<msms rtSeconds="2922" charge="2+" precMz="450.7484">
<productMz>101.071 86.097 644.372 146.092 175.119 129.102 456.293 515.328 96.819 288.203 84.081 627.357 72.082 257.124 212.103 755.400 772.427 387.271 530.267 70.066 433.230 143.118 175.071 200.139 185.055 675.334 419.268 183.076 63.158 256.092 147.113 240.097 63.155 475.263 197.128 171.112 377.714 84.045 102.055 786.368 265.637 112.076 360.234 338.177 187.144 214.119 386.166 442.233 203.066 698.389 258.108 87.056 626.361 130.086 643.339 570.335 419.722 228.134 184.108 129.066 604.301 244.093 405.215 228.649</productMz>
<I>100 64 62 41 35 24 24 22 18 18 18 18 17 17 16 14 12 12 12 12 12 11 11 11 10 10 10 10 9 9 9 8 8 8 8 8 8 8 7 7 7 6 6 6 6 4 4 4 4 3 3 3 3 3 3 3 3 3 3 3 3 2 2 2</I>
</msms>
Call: [+57.0215]-AQEQVLR
Match confidence: 0.85
Modifications: carbamidomethylation on the N-terminus; Elemental formula: C37H65N13O13; Precursor error: -0.3 ppm; Precursor neutral mass: 899.482 Da; Stretches of unproven order: none
Peak assignments: 175.119 -> y(1), 288.203 -> y(2), 387.271 -> y(3), 515.328 -> y(4), 644.372 -> y(5), 772.427 -> y(6), 129.066 -> b(1), 257.124 -> b(2), 386.166 -> b(3), 626.361 -> y(5)-H2O, 755.400 -> y(6)-NH3, 377.714 -> y(6)-H2O^2, 240.097 -> b(2)-NH3, 101.071 -> a(1), 442.233 -> precursor-NH3^2, 200.139 -> internal QV-CO, 228.134 -> internal QV, 258.108 -> internal QE, 72.082 -> Imm-V, 84.045 -> Imm-E-H2O, 86.097 -> Imm-L/I, 102.055 -> Imm-E

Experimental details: Experimental condition: organism: Synechococcus; treatment: cyanophage infection. Proteolysis: trypsin. Run on Q Exactive, fragmented with HCD.